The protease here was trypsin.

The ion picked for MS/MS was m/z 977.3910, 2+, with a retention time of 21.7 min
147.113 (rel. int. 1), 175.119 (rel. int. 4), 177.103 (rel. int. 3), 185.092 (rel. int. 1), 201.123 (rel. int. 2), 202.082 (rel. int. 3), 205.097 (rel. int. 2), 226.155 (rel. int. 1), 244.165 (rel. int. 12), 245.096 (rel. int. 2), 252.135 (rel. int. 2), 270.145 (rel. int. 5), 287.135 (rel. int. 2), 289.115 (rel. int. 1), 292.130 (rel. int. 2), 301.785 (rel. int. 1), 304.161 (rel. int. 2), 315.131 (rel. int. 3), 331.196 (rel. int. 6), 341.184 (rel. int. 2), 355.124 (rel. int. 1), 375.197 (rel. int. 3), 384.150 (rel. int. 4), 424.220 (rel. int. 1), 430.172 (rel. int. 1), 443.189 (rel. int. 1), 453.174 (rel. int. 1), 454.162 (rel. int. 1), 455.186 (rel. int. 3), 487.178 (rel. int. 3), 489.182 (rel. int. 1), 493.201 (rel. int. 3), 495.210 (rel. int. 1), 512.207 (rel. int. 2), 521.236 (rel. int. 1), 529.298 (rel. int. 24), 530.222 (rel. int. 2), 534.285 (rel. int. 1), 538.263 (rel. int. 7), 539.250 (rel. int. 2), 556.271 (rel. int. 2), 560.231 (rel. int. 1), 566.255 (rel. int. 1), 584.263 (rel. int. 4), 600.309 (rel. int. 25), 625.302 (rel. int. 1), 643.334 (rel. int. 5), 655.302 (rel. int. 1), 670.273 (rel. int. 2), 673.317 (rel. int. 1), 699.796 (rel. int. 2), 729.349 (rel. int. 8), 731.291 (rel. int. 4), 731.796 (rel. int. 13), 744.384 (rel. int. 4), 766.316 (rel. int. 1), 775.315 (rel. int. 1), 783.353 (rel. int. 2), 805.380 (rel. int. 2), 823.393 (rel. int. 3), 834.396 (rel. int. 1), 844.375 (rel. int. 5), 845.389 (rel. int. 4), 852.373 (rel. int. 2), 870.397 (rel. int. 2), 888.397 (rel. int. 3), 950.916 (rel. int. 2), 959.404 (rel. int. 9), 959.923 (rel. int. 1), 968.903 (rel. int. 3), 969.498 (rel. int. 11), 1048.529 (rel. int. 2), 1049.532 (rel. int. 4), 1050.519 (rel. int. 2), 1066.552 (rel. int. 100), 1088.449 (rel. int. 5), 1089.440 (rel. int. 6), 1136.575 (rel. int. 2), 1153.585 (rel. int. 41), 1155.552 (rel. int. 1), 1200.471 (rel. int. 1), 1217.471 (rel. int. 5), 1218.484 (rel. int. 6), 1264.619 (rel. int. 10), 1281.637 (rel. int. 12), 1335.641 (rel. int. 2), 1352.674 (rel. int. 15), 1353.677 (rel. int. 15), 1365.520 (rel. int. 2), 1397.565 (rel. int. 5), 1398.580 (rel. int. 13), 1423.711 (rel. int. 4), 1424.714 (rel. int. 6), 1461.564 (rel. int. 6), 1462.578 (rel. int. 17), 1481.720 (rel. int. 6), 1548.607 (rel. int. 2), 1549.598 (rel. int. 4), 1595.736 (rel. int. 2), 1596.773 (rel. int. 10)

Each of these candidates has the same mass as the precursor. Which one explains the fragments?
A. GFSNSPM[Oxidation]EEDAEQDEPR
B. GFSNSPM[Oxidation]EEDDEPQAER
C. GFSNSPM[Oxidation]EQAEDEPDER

Option B, GFSNSPM[Oxidation]EEDDEPQAER. Count of matched b and y ions: 11 for A, 15 for B and 10 for C.

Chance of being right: 0.99
What each peak is: 600.309 y5 | 959.404 y8 | 729.349 y6 | 1461.564 y12 | 1218.484 y10 iso1 | 1088.449 y9 | 1217.471 y10 | 844.375 y7 | 175.119 y1 | 731.291 y12++ | 493.201 b5 | 177.103 a2 | 375.197 y3 | 205.097 b2 | 304.161 y2 | 287.135 y2-NH3 | 292.130 b3 | 1548.607 y13 | 1200.471 y10-NH3